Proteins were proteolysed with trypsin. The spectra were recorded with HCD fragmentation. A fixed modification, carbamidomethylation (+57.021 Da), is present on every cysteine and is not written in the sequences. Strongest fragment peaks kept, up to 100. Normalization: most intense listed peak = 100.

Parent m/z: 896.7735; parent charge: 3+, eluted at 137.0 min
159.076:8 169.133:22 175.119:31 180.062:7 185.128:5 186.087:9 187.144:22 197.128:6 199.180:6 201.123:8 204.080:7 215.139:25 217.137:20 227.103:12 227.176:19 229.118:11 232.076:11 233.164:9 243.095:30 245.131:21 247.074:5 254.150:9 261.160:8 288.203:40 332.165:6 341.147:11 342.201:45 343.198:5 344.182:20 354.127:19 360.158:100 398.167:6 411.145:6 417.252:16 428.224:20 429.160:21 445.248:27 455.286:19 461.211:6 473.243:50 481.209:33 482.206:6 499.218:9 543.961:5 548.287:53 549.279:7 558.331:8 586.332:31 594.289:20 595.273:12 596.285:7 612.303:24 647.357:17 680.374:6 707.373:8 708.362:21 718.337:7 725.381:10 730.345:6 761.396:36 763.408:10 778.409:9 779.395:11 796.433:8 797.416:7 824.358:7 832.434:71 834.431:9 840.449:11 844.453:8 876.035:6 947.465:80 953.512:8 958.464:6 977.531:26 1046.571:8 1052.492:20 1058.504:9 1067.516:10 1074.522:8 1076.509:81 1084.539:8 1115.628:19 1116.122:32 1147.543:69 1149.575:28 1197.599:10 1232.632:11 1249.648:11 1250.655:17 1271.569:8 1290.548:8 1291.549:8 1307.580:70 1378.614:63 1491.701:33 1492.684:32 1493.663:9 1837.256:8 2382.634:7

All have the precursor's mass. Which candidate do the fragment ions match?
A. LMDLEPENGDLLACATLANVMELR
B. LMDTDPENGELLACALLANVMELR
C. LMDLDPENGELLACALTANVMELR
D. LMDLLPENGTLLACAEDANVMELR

Candidate D: LMDLLPENGTLLACAEDANVMELR.

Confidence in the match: 0.99
Peak identities: 159.08 = int. GT; 175.12 = y1; 185.13 = int. LA; 186.09 = int. AN; 187.14 = int. TL-CO; 197.13 = int. TL-H2O; 199.18 = int. LL-CO; 201.12 = int. DL-CO; 204.08 = int. AC-CO; 215.14 = int. TL; 217.14 = a2; 227.10 = int. PE; 227.18 = int. LL; 229.12 = int. DL; 232.08 = int. AC; 245.13 = b2; 247.07 = int. MD; 288.20 = y2; 332.17 = a3; 341.15 = int. PEN; 342.20 = int. DLL; 360.16 = b3; 398.17 = int. PENG; 417.25 = y3; 445.25 = a4; 473.24 = b4; 499.22 = int. PENGT; 548.29 = y4; 558.33 = a5; 586.33 = b5; 612.30 = int. PENGTL; 647.36 = y5; 761.40 = y6; 832.43 = y7; 947.47 = y8; 1058.50 = y9-H2O; 1067.52 = b10-NH3; 1076.51 = y9; 1084.54 = b10; 1147.54 = y10; 1197.60 = b11; 1290.55 = y11-NH3; 1291.55 = y11-NH3 iso1; 1307.58 = y11; 1378.61 = y12; 1491.70 = y13